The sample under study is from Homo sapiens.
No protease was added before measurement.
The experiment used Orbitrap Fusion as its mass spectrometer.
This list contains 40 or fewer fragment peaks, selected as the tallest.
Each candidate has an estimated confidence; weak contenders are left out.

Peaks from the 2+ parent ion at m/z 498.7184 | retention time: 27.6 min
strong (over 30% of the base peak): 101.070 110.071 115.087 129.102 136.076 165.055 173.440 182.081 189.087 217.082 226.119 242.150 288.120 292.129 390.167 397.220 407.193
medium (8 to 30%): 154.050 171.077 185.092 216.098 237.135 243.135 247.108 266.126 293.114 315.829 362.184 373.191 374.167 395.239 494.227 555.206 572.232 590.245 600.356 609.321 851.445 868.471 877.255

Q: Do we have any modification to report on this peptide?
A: The answer is no.

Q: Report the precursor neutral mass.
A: 995.422 Da, where the mass equals 2 times (m/z − 1.00728).

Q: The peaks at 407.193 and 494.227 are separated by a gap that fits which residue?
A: Peak-to-peak difference 87.034; matches serine (S), residue mass 87.032.

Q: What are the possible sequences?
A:
1. SEASQSPQY | confident

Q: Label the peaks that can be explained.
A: b2 (217.082) | a2 (189.087) | y1 (182.081) | internal PQ (226.119) | y3-NH3 (390.167) | y3 (407.193) | immonium Y (136.076) | y2-H2O (292.129) | b3 (288.120) | immonium Q (101.070) | b6-H2O (572.232) | internal SQ (216.098) | y2-NH3 (293.114) | y4 (494.227) | internal ASQS (374.167) | b6 (590.245) | internal SP (185.092)

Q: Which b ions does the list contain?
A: b2, b3 and b6.

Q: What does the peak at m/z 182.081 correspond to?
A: The peak at m/z 182.081 belongs to y1, i.e. the last residue (Y), charge 1+.

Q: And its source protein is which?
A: Progesterone receptor (PGR, P06401), residues 549 to 557.